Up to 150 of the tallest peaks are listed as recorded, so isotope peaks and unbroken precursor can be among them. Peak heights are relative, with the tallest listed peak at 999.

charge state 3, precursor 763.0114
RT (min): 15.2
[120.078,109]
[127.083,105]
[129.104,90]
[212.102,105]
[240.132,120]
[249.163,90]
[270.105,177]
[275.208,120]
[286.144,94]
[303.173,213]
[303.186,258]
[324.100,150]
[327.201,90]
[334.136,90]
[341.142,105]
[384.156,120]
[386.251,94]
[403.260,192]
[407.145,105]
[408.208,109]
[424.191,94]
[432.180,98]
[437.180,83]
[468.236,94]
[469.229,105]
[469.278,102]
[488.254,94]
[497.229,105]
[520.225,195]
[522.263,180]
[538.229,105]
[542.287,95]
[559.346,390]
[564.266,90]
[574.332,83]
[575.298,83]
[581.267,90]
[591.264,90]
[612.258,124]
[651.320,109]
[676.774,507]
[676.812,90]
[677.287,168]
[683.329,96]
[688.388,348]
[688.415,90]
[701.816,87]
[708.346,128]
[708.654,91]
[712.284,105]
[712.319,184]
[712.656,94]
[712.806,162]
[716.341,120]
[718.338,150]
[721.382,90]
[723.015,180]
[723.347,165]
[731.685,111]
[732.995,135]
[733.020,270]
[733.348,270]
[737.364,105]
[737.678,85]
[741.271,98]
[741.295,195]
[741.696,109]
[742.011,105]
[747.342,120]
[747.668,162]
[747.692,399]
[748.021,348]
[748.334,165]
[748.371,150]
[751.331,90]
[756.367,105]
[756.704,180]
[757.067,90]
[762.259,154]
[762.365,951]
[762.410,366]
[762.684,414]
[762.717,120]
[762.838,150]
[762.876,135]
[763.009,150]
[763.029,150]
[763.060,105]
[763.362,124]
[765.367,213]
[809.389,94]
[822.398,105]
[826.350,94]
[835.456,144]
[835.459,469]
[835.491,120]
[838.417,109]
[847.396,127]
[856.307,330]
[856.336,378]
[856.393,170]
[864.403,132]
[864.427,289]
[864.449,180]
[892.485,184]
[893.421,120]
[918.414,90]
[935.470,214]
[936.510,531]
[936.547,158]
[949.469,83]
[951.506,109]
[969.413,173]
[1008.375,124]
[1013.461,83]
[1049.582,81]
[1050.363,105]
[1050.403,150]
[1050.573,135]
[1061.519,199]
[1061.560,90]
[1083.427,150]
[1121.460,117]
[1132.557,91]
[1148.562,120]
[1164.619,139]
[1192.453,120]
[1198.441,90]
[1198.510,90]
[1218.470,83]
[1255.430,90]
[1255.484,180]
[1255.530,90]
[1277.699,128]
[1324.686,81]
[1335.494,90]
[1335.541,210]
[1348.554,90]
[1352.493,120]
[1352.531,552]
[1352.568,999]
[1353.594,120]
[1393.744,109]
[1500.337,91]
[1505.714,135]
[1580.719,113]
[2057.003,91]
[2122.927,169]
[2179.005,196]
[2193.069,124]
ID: YC[+57.0215]TILNVAPGDNLDC[+57.0215]YDQR
P(correct): 99%
Modifications: carbamidomethylation on C2 and carbamidomethylation on C15 | Bonds covered: 13 of 18 | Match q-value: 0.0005 | Precursor neutral mass: 2286.012 Da | Stretches of unproven order: T3-I4, G10-N12, Y16-D17, Q18-R19
Assigned peaks: 303.173 [y2], 324.100 [b2], 327.201 [int LNV], 341.142 [int APGD], 407.145 [b3-H2O], 488.254 [int C[+57.0215]TIL], 520.225 [b4-H2O], 538.229 [b4], 581.267 [y4], 612.258 [int PGDNLD], 651.320 [b5], 676.774 [y11^2+], 708.654 [y18^3+], 712.284 [y12^2+], 737.364 [a6], 741.295 [y5], 747.342 [b6-H2O], 748.334 [b6-NH3], 763.009 [precursor^3+], 765.367 [b6], 847.396 [b7-NH3], 856.336 [y6], 864.427 [b7], 935.470 [b8], 969.413 [y7], 1255.484 [y10], 1335.541 [y11-NH3], 1352.568 [y11]

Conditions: enzyme=trypsin. For these measurements the instrument was TripleTOF 5600.